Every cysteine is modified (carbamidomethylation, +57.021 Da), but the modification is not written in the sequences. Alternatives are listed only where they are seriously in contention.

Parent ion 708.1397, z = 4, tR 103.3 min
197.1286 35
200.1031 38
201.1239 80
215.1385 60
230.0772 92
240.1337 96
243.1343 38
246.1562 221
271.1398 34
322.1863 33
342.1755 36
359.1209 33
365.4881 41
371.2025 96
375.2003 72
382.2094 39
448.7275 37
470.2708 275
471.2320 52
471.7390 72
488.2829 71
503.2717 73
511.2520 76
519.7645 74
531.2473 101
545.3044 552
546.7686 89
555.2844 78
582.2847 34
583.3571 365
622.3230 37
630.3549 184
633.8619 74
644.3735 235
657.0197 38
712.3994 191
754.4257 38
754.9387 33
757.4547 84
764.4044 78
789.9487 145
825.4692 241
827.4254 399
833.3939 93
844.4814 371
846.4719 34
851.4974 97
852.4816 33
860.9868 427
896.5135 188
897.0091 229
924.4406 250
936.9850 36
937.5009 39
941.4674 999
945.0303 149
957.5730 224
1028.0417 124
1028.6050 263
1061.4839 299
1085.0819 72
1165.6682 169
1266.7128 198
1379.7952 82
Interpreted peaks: 246.1562 = y2 +AR, 375.2003 = y3 +E, 488.2829 = y4 +L, 545.3044 = y5 +G, 644.3735 = y6 +V, 757.4547 = y7 +L, 844.4814 = y8 +S, 957.5730 = y9 +L, 1028.6050 = y10 +A, 1165.6682 = y11 +H, 1266.7128 = y12 +T, 633.8619 = y12(2+), 1379.7952 = y13 +I, 754.4257 = y14(2+) +Q, 789.9487 = y15(2+) +A, 825.4692 = y16(2+) +A, 860.9868 = y17(2+) +A, 896.5135 = y18(2+) +A, 945.0303 = y19(2+) +P, 630.3549 = y19(3+), 371.2025 = b3 +RVD, 470.2708 = b4 +V, 583.3571 = b5 +L, 712.3994 = b6 +E, 827.4254 = b7 +D, 941.4674 = b8 +N, 471.2320 = b8(2+), 519.7645 = b9(2+) +P, 555.2844 = b10(2+) +A, 936.9850 = b18(2+), 852.4816 = y17-17(2+), 924.4406 = b8-17, 511.2520 = b9-17(2+), 546.7686 = b10-17(2+), 582.2847 = b11-17(2+), 1028.0417 = b20-18(2+), 1085.0819 = b21-17(2+), 197.1286 = internal IT-18, 200.1031 = internal AQ, 201.1239 = internal LS, 215.1385 = internal IT, 230.0772 = internal DN, 240.1337 = internal PAA, 243.1343 = internal LE, 271.1398 = internal AAQ, 322.1863 = internal HAL, 342.1755 = internal AAAQ, 359.1209 = internal EDN, 382.2094 = internal PAAAA, 897.0091 = y18(2+) M+1
Peptide candidates:
* RVDVLEDNPAAAAQITHALSLVGLEAR (99%)
Molecular formula: C122H205N37O40 | Cleavages seen: 23 of 26 | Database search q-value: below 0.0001 | Protein: histidine kinase (MXAN_4465, Q1D3Y7) | Location: 401-427 | Protein's organism: Myxococcus xanthus | Observed mass: 2828.530 Da | Order taken from the database: R1-D3, A26-R27

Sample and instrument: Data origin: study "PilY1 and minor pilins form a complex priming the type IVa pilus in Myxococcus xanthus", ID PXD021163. Sample: Myxococcus xanthus DK 1622. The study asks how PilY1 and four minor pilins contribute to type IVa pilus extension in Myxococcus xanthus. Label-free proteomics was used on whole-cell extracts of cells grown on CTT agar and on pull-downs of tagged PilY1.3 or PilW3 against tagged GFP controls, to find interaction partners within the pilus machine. Sample conditions: strain: DK1622 derivative. The digesting enzyme was trypsin. Which instrument? Q Exactive.